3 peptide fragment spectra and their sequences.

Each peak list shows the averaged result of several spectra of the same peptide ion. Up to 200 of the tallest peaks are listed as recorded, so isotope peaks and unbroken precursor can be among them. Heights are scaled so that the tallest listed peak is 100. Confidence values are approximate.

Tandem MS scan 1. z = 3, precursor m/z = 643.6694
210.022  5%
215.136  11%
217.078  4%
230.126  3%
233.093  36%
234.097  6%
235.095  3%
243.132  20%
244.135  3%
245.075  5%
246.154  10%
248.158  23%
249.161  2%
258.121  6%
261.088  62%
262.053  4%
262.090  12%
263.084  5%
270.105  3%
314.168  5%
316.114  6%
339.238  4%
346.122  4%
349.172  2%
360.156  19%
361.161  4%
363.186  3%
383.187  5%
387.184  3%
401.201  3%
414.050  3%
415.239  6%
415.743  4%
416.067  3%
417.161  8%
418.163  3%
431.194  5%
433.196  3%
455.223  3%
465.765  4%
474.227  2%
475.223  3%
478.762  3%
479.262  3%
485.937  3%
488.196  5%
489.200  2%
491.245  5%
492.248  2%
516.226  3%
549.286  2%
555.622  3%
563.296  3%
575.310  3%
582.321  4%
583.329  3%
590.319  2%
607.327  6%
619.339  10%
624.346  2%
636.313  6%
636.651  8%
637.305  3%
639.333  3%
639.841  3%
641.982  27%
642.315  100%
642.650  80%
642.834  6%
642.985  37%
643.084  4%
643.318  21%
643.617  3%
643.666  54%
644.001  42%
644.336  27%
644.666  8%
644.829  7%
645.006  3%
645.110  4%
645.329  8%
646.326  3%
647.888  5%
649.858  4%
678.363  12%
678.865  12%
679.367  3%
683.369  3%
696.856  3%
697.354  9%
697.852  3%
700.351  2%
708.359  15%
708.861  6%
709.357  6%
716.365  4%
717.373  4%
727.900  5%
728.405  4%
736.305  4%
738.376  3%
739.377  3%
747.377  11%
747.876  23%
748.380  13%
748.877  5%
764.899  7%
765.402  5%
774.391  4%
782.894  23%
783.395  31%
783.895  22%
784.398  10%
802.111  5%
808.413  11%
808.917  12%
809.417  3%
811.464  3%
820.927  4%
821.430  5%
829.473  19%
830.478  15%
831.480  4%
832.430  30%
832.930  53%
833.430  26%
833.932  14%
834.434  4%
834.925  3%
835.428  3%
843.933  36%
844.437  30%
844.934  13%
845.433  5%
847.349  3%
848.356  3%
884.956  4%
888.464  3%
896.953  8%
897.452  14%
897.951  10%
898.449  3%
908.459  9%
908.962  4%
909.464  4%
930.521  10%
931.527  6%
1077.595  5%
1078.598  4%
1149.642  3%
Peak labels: y(2) (246.15) | y(4) (475.22) | y(6) (645.33) | y(7) (716.37) | y(13)++ (708.36) | y(14)++ (764.90) | y(15)++ (808.41) | y(16)++ (843.93) | y(17)++ (908.46) | b(2) (243.13) | b(3) (314.17) | b(4) (401.20) | b(9)++ (478.76) | b(11)++ (607.33) | b(13)++ (678.36) | y(16)-H2O++ (834.93) | b(4)-H2O (383.19) | b(8)-NH3 (783.40) | a(2) (215.14) | precursor+++ (643.67) | b(2) M+1 (244.14) | b(9)++ M+1 (479.26) | precursor+++ M+1 (644.00) | precursor+++ M+2 (644.34) | precursor+++ M+3 (644.67) | y(6) M+1 (646.33) | b(13)++ M+1 (678.87) | b(13)++ M+2 (679.37) | y(13)++ M+1 (708.86) | y(13)++ M+2 (709.36) | y(14)++ M+1 (765.40) | b(8)-NH3 M+1 (784.40) | y(15)++ M+1 (808.92) | y(15)++ M+2 (809.42) | y(16)-H2O++ M+1 (835.43) | y(16)++ M+1 (844.44) | y(16)++ M+2 (844.93) | y(16)++ M+3 (845.43) | y(17)++ M+1 (908.96) | y(17)++ M+2 (909.46)
Best hit: LEASLQGTRWAAAVNDAR
Match confidence: confident
Mods: none

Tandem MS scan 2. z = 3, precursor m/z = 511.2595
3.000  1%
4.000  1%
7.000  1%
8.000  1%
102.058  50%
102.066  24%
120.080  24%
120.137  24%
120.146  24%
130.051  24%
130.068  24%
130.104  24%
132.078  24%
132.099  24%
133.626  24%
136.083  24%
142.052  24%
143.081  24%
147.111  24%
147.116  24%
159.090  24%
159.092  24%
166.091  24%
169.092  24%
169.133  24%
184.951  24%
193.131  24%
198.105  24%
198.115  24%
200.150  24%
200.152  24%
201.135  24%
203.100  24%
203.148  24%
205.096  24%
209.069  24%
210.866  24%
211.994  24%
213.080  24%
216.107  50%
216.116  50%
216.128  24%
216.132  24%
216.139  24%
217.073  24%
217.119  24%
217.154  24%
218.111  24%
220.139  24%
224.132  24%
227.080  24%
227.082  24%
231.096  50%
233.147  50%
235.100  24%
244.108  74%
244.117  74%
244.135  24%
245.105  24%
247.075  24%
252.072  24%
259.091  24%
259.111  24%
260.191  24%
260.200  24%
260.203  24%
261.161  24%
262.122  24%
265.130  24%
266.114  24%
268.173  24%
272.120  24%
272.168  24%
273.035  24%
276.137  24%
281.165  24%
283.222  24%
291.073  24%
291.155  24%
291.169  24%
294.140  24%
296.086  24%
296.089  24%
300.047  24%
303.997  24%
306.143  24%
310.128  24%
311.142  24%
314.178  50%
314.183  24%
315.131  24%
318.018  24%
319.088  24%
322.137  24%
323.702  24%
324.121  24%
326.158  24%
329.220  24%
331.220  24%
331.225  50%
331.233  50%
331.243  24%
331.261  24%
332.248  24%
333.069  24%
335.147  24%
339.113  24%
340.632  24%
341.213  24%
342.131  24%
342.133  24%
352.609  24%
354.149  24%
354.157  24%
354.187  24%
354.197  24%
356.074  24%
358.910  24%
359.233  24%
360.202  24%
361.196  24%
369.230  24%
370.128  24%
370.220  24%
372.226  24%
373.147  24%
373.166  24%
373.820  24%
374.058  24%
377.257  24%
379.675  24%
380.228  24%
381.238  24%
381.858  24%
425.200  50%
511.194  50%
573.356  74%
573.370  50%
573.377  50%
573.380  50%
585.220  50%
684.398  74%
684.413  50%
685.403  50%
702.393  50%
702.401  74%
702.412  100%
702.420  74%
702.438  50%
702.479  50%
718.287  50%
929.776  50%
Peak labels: y(1) (147.11) | y(2) (260.20) | y(3) (331.23) | y(5) (573.36) | y(6) (702.40) | b(2) (244.11) | b(3) (373.15) | y(6)-H2O (684.40) | b(5)-H2O (585.22) | a(2) (216.12) | immonium W (159.09) | y(6)-H2O M+1 (685.40)
Best hit: GWETENIEEIALK
Match confidence: confident
Mods: none

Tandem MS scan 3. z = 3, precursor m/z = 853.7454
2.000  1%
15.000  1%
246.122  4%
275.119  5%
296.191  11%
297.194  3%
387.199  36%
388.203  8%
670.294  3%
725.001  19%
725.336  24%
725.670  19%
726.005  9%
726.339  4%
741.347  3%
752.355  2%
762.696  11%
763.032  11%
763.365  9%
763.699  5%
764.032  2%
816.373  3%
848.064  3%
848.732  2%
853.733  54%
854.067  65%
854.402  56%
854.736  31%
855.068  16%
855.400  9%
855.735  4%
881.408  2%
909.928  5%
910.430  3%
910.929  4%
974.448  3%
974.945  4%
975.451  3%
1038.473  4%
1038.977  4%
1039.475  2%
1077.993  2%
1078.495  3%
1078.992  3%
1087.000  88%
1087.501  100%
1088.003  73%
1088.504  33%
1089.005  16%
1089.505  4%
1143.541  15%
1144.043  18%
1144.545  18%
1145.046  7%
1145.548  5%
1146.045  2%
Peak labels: y(7) (881.41) | y(13)++ (752.36) | y(16)++ (909.93) | y(17)++ (974.45) | y(18)++ (1038.47) | y(19)++ (1087.00) | y(19)+++ (725.00) | y(20)++ (1143.54) | y(20)+++ (762.70) | b(3) (387.20) | b(6) (741.35) | y(19)-H2O++ (1077.99) | a(2) (246.12) | precursor-NH3+++ (848.06) | precursor+++ (853.73) | internal PQETVD (670.29) | b(3) M+1 (388.20) | y(19)+++ M+1 (725.34) | y(19)+++ M+2 (725.67) | y(19)+++ M+3 (726.01) | y(20)+++ M+1 (763.03) | y(20)+++ M+2 (763.37) | y(20)+++ M+3 (763.70) | precursor+++ M+1 (854.07) | precursor+++ M+2 (854.40) | precursor+++ M+3 (854.74) | y(16)++ M+1 (910.43) | y(16)++ M+2 (910.93) | y(17)++ M+1 (974.95) | y(17)++ M+2 (975.45) | y(18)++ M+1 (1038.98) | y(18)++ M+2 (1039.48) | y(19)-H2O++ M+1 (1078.50) | y(19)-H2O++ M+2 (1078.99) | y(19)++ M+1 (1087.50) | y(19)++ M+2 (1088.00) | y(19)++ M+3 (1088.50) | y(20)++ M+1 (1144.04) | y(20)++ M+2 (1144.55) | y(20)++ M+3 (1145.05)
Best hit: LC(cam)IPQETVDAAHTEIC(cam)GQLFEK
Match confidence: fairly confident
Mods: carbamidomethylation on C2 and carbamidomethylation on C16

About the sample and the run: Organism: Zea mays. The spectra were recorded with CID fragmentation.